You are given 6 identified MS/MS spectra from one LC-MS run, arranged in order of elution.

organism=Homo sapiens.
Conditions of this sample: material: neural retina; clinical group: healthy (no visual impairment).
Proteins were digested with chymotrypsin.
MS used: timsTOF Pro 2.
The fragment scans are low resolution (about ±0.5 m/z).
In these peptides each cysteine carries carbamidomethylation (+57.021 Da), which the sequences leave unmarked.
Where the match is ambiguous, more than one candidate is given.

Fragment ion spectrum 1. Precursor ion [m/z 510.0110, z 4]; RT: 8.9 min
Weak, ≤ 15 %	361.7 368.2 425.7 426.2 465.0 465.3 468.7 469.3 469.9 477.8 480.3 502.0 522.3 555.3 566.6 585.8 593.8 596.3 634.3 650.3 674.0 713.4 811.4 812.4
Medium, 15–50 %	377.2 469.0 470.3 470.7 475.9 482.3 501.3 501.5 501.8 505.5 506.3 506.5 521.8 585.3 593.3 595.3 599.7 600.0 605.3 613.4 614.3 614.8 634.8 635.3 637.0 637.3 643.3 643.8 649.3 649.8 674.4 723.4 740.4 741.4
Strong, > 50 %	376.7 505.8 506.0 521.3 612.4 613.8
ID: QIRVDQAGKSSDNRSRGY, probability 0.99
Calculated monoisotopic mass: 2036.0148 Da
Protein match: Cold-inducible RNA-binding protein (CIRBP, Q14011)
Location: 76-93
Annotation:
y(4)+	482.3
y(6)++	376.7
y(9)++	521.3
y(10)++	585.3
y(11)++	613.8
y(12)++	649.3
y(13)++	713.4
b(5)+	612.4
b(6)+	740.4
b(7)+	811.4
b(12)++	643.3
parent-H2O++++	505.8
b(5)+ M+1	613.4

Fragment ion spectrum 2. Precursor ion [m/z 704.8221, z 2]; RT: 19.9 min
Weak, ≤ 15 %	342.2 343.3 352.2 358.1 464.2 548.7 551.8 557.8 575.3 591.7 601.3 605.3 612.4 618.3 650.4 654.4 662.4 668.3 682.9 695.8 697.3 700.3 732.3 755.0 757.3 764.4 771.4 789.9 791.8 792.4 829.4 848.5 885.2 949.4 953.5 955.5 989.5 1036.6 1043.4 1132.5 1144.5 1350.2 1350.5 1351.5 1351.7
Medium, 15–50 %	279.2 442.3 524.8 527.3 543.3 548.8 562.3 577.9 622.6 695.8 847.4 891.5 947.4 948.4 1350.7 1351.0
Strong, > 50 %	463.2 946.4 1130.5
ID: KMDATANDVPSPY, probability 0.99
Calculated monoisotopic mass: 1407.6340 Da
Protein match: Protein disulfide-isomerase A3 (PDIA3, P30101)
Location: 433-445
Annotation:
y(2)+	279.2
y(4)+	463.2
y(5)+	562.3
b(6)+	618.3
b(7)+	732.3
b(8)+	847.4
b(9)+	946.4
b(10)+	1043.4
b(11)+	1130.5
y(11)-NH3+	1132.5
b(3)-NH3+	358.1
b(6)-NH3+	601.3
b(8)-H2O+	829.4
parent-H2O++	695.8
y(4)+ M+1	464.2
b(8)+ M+1	848.5
b(9)+ M+1	947.4

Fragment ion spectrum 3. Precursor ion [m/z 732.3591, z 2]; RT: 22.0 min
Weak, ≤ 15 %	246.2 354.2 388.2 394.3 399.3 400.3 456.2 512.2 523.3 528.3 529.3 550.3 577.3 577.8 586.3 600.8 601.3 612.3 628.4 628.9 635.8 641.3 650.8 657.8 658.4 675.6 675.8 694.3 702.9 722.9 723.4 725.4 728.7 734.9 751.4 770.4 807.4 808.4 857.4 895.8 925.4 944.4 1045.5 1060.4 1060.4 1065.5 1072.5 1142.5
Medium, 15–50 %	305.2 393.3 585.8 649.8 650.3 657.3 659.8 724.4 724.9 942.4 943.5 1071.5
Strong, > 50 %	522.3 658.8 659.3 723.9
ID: RIEEELGDEARF, probability 0.99
Calculated monoisotopic mass: 1462.7052 Da
Protein match: Gamma-enolase (ENO2, P09104)
Location: 412-423
Annotation:
y(3)+	393.3
y(4)+	522.3
y(6)+	694.3
y(7)+	807.4
y(9)+	1065.5
b(3)+	399.3
b(4)+	528.3
b(5)+	657.3
b(6)+	770.4
b(8)+	942.4
b(9)+	1071.5
b(10)+	1142.5
b(11)++	649.8
y(2)-NH3+	305.2
b(8)-NH3+	925.4
parent-H2O++	723.4
y(4)+ M+1	523.3
y(7)+ M+1	808.4
b(8)+ M+1	943.5
b(9)+ M+1	1072.5

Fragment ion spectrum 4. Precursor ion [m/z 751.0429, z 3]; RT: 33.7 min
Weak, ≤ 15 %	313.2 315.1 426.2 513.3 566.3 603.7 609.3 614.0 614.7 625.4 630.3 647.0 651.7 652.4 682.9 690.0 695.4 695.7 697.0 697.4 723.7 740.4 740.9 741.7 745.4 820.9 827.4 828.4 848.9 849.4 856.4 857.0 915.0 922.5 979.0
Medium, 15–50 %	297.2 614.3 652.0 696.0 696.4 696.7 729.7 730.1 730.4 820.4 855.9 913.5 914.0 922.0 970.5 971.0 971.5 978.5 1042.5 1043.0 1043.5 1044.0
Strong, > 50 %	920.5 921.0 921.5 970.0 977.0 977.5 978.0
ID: ARGLEPERIIGATDSSGELMF with an M+2 precursor, probability 0.90
Calculated monoisotopic mass: 2248.1158 Da
Protein match: Chromobox protein homolog 1 (CBX1, P83916)
Location: 114-134
Annotation:
y(2)+	297.2
b(13)++	682.9
b(16)++	827.4
b(17)++	855.9
b(18)++	920.5
b(19)++	977.5
b(20)++	1043.0

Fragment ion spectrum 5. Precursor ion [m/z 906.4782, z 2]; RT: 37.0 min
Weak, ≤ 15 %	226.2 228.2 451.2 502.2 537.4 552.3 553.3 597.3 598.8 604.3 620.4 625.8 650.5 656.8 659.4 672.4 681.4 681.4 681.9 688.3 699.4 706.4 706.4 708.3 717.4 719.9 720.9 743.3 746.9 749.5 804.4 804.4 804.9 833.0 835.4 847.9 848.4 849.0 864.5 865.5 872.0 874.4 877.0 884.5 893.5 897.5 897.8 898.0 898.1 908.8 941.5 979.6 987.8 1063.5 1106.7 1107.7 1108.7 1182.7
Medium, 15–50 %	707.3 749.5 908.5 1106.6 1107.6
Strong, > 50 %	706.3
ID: VPRAILVDLEPGTMDSV, probability 0.99
Calculated monoisotopic mass: 1810.9499 Da
Annotation:
y(4)+	451.2
y(5)+	552.3
y(7)+	706.3
y(8)+	835.4
y(10)+	1063.5
b(5)+	537.4
b(6)+	650.5
b(7)+	749.5
b(8)+	864.5
b(10)+	1106.6
y(7)-H2O+	688.3
b(8)+ M+1	865.5

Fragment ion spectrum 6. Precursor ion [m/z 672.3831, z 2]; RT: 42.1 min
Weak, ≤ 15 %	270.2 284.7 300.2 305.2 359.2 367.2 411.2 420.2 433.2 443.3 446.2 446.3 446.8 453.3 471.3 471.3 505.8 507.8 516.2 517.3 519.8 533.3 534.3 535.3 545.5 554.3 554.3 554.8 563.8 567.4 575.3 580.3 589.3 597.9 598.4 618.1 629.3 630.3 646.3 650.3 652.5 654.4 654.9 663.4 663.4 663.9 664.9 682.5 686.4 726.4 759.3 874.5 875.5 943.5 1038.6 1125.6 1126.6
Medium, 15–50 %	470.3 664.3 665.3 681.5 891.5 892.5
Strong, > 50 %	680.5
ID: RISLPLPNFSSL, probability 0.99
Calculated monoisotopic mass: 1342.7609 Da
Protein match: Vimentin (VIM, P08670)
Location: 410-421
Annotation:
y(6)+	664.3
b(2)+	270.2
b(4)+	470.3
b(6)+	680.5
b(8)+	891.5
b(9)+	1038.6
b(10)+	1125.6
y(6)-H2O+	646.3
a(6)+	652.5
b(4)+ M+1	471.3
b(6)+ M+1	681.5
b(8)+ M+1	892.5
b(10)+ M+1	1126.6